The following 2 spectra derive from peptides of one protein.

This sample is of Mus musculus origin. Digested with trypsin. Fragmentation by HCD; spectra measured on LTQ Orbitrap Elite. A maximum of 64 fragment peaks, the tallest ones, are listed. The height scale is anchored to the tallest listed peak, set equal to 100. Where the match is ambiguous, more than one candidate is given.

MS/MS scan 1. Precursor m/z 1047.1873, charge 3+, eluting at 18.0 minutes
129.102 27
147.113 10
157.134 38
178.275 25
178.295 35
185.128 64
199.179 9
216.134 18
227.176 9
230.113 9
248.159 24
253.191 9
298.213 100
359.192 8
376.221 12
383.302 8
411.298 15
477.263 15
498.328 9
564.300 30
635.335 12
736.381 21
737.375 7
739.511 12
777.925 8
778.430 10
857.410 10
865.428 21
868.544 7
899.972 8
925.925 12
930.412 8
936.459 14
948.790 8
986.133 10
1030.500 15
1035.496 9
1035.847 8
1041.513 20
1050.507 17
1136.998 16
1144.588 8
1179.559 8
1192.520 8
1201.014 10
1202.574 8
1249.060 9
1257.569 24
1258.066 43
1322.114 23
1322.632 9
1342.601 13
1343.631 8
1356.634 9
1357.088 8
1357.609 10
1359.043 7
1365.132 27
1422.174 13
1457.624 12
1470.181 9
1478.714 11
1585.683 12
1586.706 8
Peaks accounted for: y(1)-H2O at 129.10; y(1) at 147.11; a(2) at 157.13; b(2) at 185.13; internal-LL-CO at 199.18; internal-SK at 216.13; internal-LL at 227.18; internal-TQ at 230.11; y(2) at 248.16; b(3) at 298.21; y(3)-NH3 at 359.19; y(3) at 376.22; a(4) at 383.30; b(4) at 411.30; y(4) at 477.26; b(5) at 498.33; y(5) at 564.30; y(6) at 635.34; y(7) at 736.38; b(7) at 739.51; b(13) 2+ at 777.93; b(13) 2+ isotope at 778.43; y(15) 2+ at 857.41; y(8) at 865.43; b(8) at 868.54; y(16) 2+ at 925.93; y(9) at 936.46; precursor-NH3 3+ at 1041.51; y(10) at 1050.51; y(11) at 1179.56; y(20)-NH3 2+ at 1192.52; y(20) 2+ at 1201.01; b(20) 2+ at 1202.57; y(21)-NH3 2+ at 1249.06; y(21) 2+ at 1257.57; y(21) 2+ isotope at 1258.07; y(12) at 1342.60; y(23)-NH3 2+ at 1356.63; y(23) 2+ at 1365.13; y(13) at 1457.62; y(14) at 1585.68
Peptide: ALLLSKLEYEEHKQDYENAETASTQTK (0.99)

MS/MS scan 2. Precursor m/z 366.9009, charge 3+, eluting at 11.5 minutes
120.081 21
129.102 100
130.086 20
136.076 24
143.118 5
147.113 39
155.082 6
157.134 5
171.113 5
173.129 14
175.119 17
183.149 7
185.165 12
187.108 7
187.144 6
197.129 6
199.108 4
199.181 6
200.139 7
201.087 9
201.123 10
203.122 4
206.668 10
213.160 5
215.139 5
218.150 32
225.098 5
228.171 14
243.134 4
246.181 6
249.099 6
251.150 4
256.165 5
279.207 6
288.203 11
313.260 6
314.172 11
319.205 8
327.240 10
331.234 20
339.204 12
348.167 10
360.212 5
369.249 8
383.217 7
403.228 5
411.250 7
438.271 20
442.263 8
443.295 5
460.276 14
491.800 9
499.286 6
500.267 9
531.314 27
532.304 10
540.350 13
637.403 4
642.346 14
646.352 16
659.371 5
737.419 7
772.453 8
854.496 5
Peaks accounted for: y(1)-H2O at 129.10; y(1)-NH3 at 130.09; y(1) at 147.11; y(2)-H2O at 200.14; y(2)-NH3 at 201.12; y(2) at 218.15; b(2) at 228.17; internal-AEL at 314.17; b(3) at 327.24; y(3) at 331.23; y(4)-H2O at 442.26; y(4) at 460.28; y(9)-NH3 2+ at 491.80; y(5) at 531.31; y(6)-NH3 at 642.35; y(6) at 659.37; y(7) at 772.45; y(8)-NH3 at 854.50
Peptide: VKVLQAELAK (0.99)
Apparently also in the isolation window: GKLEAIITPPPAKK [z=4] - y(4) at 443.30; b(5) at 499.29; y(5) at 540.35; y(6) at 637.40

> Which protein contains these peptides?
G kinase-anchoring protein 1 (Gkap1, Q9JMB0).

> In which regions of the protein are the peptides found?
ALLLSKLEYEEHKQDYENAETASTQTK (133-159), VKVLQAELAK (340-349).

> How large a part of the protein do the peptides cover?
The sequence coverage is 37 of 366 residues, equal to 10%.